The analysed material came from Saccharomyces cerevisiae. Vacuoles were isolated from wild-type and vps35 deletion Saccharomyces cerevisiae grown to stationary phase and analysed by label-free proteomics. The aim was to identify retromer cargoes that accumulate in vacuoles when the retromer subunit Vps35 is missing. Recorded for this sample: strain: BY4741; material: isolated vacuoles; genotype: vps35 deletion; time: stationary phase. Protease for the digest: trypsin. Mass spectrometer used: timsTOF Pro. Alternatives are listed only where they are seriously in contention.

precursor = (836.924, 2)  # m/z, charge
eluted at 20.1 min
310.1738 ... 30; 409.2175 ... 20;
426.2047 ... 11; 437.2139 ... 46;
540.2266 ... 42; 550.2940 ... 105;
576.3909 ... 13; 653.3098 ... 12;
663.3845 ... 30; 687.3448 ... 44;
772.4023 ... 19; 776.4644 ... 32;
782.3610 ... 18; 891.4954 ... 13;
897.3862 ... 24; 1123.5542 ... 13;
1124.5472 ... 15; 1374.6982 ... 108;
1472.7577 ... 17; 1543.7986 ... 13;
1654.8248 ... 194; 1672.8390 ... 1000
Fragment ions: 310.1738 is y2; 540.2266 is y4; 653.3098 is y5; 782.3610 is y6; 897.3862 is y7; 1123.5542 is y9; 687.3448 is y11^2+; 1472.7577 is y12; 1543.7986 is y13; 772.4023 is y13^2+; 437.2139 is b4; 550.2940 is b5; 663.3845 is b6; 776.4644 is b7; 891.4954 is b8; 409.2175 is a4; 1672.8390 is prec
Top candidate: EAVHILLDEIDDYK
Conf.: 99%
Next best: -
PTMs: none
Formula: C75H117N17O26
Monoisotopic mass: 1671.8356 Da
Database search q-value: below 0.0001
Protein: Vacuolar morphogenesis protein 6 (VAM6, Q07468)
Taxon: Saccharomyces cerevisiae